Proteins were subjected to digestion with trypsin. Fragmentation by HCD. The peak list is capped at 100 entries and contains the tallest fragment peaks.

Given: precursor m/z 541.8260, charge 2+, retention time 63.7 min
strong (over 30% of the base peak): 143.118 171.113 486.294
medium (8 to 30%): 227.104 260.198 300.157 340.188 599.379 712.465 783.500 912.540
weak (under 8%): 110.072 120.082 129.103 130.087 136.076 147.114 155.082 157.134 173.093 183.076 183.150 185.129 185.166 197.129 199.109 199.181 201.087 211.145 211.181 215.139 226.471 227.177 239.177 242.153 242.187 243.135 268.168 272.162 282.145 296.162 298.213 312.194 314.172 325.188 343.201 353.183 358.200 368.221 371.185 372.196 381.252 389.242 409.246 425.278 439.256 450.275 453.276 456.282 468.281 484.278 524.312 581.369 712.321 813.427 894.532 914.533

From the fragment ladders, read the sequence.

For precursor m/z 541.8260 and charge 2+: neutral mass 1081.637 Da.

Stepping through the y ions from the C-terminus, beginning from water plus a proton (19.018):
y1 147.114: +128.096 = K
y2 260.198: +113.084 = L/I
y3 389.242: +129.044 = E
y4 486.294: +97.052 = P
y5 599.379: +113.085 = L/I
y6 712.465: +113.086 = L/I
y7 783.500: +71.035 = A
y8 912.540: +129.040 = E
Last y ion to MH+: 170.10 = a gap consistent with A + V, or G + L/I

Start at 1.007 (a proton) and follow the b series from the N-terminus:
b2 171.113: +170.106 = a gap consistent with A + V, or G + L/I
b3 300.157: +129.044 = E
b5 484.278: +184.121 = a gap consistent with A + L/I

What the steps support is (170.106 Da)EALLPELK; they leave the rest open. I and L are not distinguished.

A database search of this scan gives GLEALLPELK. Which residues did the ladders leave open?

GL accounts for the 170.106 gap (calc. 170.106).
Its calculated mass is 1081.638 Da, and the precursor gives 1081.637.

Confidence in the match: very high, 99%
Peaks accounted for: {"y1-H2O": 129.103, "y1-NH3": 130.087, "a2": 143.118, "y1": 147.114, "int AL-CO": 157.134, "b2": 171.113, "int EA-CO": 173.093, "int EA-H2O": 183.076, "int LP-CO": 183.150, "int AL": 185.129, "int PE-CO": 199.109, "int LL-CO": 199.181, "int EA": 201.087, "int LP": 211.145, "int LE-CO": 215.139, "int PE": 227.104, "int LL": 227.177, "y2-H2O": 242.187, "int LE": 243.135, "y2": 260.198, "a3": 272.162, "b3-H2O": 282.145, "int LEA-H2O": 296.162, "int ALL": 298.213, "b3": 300.157, "int LEA": 314.172, "int LPE": 340.188, "b4-H2O": 353.183, "y3": 389.242, "int LLPE": 453.276, "a5": 456.282, "y4-H2O": 468.281, "b5": 484.278, "y4": 486.294, "y5-H2O": 581.369, "y5": 599.379, "y6": 712.465, "y7": 783.500, "y8-H2O": 894.532, "y8": 912.540}